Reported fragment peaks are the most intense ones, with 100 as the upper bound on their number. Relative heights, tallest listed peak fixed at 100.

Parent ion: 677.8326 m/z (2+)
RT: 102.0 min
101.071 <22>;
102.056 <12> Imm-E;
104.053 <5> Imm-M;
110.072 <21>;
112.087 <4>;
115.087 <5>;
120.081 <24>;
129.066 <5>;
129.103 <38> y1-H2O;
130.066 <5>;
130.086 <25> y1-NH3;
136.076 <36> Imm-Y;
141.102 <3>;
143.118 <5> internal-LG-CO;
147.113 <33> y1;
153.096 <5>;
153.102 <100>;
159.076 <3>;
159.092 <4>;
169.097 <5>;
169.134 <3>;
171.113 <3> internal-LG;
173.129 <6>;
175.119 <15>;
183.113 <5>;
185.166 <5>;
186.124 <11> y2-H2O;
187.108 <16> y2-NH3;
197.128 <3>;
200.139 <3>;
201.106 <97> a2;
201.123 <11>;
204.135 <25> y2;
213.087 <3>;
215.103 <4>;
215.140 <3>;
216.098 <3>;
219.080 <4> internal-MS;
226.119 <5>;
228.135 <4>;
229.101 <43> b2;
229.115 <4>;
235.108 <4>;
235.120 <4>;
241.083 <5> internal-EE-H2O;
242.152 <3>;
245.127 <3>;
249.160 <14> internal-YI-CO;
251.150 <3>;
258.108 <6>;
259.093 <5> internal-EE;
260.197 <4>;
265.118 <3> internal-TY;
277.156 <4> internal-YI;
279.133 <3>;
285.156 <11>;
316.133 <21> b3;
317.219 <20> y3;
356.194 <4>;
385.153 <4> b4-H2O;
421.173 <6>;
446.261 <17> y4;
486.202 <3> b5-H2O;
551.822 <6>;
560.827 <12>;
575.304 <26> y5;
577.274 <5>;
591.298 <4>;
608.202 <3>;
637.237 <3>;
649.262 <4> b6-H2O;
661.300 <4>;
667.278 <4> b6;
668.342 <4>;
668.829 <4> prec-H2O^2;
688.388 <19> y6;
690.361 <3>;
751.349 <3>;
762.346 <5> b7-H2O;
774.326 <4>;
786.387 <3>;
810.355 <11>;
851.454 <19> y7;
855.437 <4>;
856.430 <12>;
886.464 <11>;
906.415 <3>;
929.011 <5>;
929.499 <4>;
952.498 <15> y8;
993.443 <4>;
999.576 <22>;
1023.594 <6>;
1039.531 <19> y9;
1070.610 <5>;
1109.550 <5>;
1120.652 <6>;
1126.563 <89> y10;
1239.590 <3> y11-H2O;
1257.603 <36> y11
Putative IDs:
1. PMSSTYIEELGK (prob. 0.99)
Modifications: none; Chemical formula: C59H95N13O21S; Error: +1.5 ppm; Protein's organism: Homo sapiens; Neutral mass: 1353.651 Da; Stretches of unproven order: none

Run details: The sample material stems from Homo sapiens. Sample details: material: stimulated saliva; extract: LysC and trypsin digest; method: nano-LC C18 reversed phase, Q Exactive HF, top12 DDA HCD. The experiment used HCD for fragmentation.